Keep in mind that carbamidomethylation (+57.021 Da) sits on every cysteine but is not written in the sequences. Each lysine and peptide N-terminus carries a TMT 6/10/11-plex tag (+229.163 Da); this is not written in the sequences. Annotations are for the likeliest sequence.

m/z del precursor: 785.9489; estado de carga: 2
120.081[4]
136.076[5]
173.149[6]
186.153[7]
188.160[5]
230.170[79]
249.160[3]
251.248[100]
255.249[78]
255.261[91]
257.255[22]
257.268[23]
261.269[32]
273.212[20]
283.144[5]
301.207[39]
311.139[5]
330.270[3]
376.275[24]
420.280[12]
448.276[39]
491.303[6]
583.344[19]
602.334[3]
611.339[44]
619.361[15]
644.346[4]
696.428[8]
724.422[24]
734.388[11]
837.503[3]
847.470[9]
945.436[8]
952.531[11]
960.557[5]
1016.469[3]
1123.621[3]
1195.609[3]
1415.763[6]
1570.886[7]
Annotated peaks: 376.275 (y1); 491.303 (y2); 619.361 (y3); 734.388 (y4); 847.470 (y5); 960.557 (y6); 1123.621 (y7); 301.207 (b1); 448.276 (b2); 611.339 (b3); 724.422 (b4); 837.503 (b5); 952.531 (b6); 1195.609 (b8); 602.334 (y3-17); 273.212 (a1); 420.280 (a2); 583.344 (a3); 696.428 (a4); 1570.886 (precursor); 120.081 (imm. F); 136.076 (imm. Y); 230.170 (tag ion)
Call: AFYIIDQDK (confidence 0.99)
Share of listed intensity explained: 49% | Source protein: Parvalbumin (A0A3Q2E620) | Location: 45-53 | Taxon: Cyprinodon variegatus | Observed mass: 1569.883 Da | Stretches of unproven order: none

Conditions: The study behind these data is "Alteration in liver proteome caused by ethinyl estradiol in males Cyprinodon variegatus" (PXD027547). The sample was taken from Cyprinodon variegatus. The sample: run type: fraction series; material: liver; sex: male; TMT mix: 5 ethinyl estradiol 100 ng/L pools and 5 solvent control (DMSO) pools; time: 7 days exposure. Protein cleavage by trypsin. The experiment used LTQ Orbitrap Elite as its mass spectrometer.